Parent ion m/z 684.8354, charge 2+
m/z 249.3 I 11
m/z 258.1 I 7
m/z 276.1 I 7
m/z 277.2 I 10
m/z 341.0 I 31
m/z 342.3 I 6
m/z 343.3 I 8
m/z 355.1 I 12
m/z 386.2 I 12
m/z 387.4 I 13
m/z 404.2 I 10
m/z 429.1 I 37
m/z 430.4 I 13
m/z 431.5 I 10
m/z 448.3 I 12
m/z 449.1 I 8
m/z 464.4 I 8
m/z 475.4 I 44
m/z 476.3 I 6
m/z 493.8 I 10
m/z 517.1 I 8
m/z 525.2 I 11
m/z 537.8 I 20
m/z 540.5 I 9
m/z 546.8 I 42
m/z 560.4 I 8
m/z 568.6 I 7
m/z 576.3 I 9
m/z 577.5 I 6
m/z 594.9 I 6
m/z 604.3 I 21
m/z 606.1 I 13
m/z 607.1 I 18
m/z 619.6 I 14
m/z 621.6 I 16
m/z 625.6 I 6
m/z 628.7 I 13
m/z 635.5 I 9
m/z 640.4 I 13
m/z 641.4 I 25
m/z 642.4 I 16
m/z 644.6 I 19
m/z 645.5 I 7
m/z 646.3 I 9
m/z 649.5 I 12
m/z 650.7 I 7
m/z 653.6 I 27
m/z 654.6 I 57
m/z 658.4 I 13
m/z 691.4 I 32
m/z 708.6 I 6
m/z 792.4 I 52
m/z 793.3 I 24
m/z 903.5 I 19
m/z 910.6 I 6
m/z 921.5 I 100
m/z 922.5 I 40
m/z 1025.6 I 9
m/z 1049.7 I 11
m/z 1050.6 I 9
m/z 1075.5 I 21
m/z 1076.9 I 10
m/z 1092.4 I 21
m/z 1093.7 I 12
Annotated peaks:
y2 +EK: 276.1
y3 +Q: 404.2
y4 +A: 475.4
y5 +E: 604.3
y6 +S: 691.4
y7 +T: 792.4
y8 +E: 921.5
y9 +K(+43.01): 1092.4
y9^2: 546.8
b2 +IY: 277.2
b3 +K(+43.01): 448.3
b9: 1093.7
y2-18: 258.1
y3-18: 386.2
b3-18: 430.4
b4-17: 560.4
a2: 249.3
b9-18 or y9-17: 1075.5
y4 13C: 476.3
y7 13C: 793.3
y8 13C: 922.5
Assignment: IYK(+43.01)ETSEAQEK
Chance of being right: 0.90
Modified residues: carbamylation on K3
Chemical formula: C58H93N15O23
Theoretical neutral mass: 1367.6569 Da
Error: -0.5 ppm
Cleavages seen: 8 of 10
Observed mass: 1367.656 Da
Residues whose order the peaks leave open: I1-Y2, E10-K11

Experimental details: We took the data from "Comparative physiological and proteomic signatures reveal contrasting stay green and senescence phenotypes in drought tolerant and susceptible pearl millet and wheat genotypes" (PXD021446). The study covers Triticum aestivum and [Pennisetum] glaucum subsp. monodii. Protease: trypsin. The instrument in this experiment was LTQ Orbitrap Elite; ions were fragmented by CID. The fragment scans are low resolution (about ±0.5 m/z).